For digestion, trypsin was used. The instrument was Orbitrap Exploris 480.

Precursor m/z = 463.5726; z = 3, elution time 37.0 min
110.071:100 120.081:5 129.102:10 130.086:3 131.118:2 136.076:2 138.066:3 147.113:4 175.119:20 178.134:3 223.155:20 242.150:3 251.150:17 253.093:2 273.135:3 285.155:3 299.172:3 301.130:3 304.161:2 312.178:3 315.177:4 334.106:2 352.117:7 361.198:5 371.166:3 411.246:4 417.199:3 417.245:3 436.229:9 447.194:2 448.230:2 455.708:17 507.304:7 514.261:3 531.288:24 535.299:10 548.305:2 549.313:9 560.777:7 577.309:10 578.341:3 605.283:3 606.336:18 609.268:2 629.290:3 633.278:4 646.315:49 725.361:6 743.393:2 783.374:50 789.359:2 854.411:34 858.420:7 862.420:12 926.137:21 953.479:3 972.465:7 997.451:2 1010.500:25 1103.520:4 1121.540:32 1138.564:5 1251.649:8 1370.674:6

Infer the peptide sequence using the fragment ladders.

Precursor (3+) at m/z 463.5726: neutral mass 1387.696 Da.

Start at 19.018 (water plus a proton) and follow the y series from the C-terminus:
y1 175.119: +156.101 = R
y2 304.161: +129.042 = E
y3 417.245: +113.084 = L/I
y4 531.288: +114.043 = N
y5 646.315: +115.027 = D
y6 783.374: +137.059 = H
y7 854.411: +71.037 = A
y8 953.479: +99.068 = V
y9 1010.500: +57.021 = G
y10 1138.564: +128.064 = Q
y11 1251.649: +113.085 = L/I
Between the last y ion and the whole peptide (MH+): 137.05 = H

b-ion series, N-terminus onward, starting at 1.007 (a proton):
b2 251.150: +250.143 = a gap that may be H + L/I (this step gives no order)
b4 436.229: +185.079 = a gap that may be A + N, or G + Q (this step gives no order)
b5 535.299: +99.070 = V
b6 606.336: +71.037 = A
b7 743.393: +137.057 = H
b8 858.420: +115.027 = D
b9 972.465: +114.045 = N
Delta (MH+ - H2O - last b): 398.23 = a gap, not read here

With a calculated mass of 1387.696 Da, HLQGVAHDNLER is the matched peptide. Caveat: nothing in these steps tells L from I.

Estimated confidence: 99%
Annotation:
m/z 110.071: imm(H)
m/z 175.119: y1+
m/z 223.155: a2+
m/z 242.150: int LQ
m/z 251.150: b2+
m/z 253.093: int HD
m/z 285.155: int QGV
m/z 299.172: int LQG
m/z 304.161: y2+
m/z 361.198: b3-H2O+
m/z 417.245: y3+
m/z 436.229: b4+
m/z 507.304: a5+
m/z 514.261: y4-NH3+
m/z 531.288: y4+
m/z 535.299: b5+
m/z 560.777: y10-H2O++
m/z 578.341: a6+
m/z 606.336: b6+
m/z 629.290: y5-NH3+
m/z 646.315: y5+
m/z 743.393: b7+
m/z 783.374: y6+
m/z 854.411: y7+
m/z 858.420: b8+
m/z 953.479: y8+
m/z 972.465: b9+
m/z 1010.500: y9+
m/z 1121.540: y10-NH3+
m/z 1138.564: y10+
m/z 1251.649: y11+